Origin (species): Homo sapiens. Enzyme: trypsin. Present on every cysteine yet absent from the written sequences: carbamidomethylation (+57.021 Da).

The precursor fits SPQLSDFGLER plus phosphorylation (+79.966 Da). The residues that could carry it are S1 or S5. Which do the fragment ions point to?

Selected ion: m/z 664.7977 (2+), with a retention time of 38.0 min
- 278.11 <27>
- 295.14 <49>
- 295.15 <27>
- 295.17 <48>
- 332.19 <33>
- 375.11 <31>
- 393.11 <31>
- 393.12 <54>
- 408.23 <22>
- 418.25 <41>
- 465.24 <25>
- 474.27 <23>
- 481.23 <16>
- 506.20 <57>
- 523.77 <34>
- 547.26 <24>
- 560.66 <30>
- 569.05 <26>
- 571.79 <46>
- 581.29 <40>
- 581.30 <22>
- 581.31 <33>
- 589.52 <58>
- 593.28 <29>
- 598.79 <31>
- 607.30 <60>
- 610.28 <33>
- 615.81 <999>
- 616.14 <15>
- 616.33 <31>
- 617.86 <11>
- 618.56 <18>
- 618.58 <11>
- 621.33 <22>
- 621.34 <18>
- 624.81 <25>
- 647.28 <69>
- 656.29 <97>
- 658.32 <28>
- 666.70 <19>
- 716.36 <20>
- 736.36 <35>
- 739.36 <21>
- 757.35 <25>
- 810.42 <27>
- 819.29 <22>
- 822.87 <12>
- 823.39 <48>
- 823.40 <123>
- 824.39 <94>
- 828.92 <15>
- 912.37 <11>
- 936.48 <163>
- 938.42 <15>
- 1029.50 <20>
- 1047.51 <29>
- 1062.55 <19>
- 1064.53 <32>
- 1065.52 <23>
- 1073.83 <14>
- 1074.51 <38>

Evidence: b4 at 506.20, y7 at 823.40 and y8 at 936.48. Fits S1. Does not fit S5. It sits on S1: S(ph)PQLSDFGLER.

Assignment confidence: confident
Fragment annotation: y4 (474.27), y5 +F (621.34), y6 +D (736.36), y7 +S (823.40), y8 +L (936.48), y9 +Q (1064.53), y10(2+) +P (581.30), b3 +S(ph)PQ (393.11), b4 +L (506.20), y9-17 (1047.51), y9-18(2+) (523.77), b3-98 (295.14), b3-18 (375.11), b4-98 (408.23), b6-98 (610.28), b7-98 (757.35), prec-98(2+) (615.81), prec-17(2+) (656.29)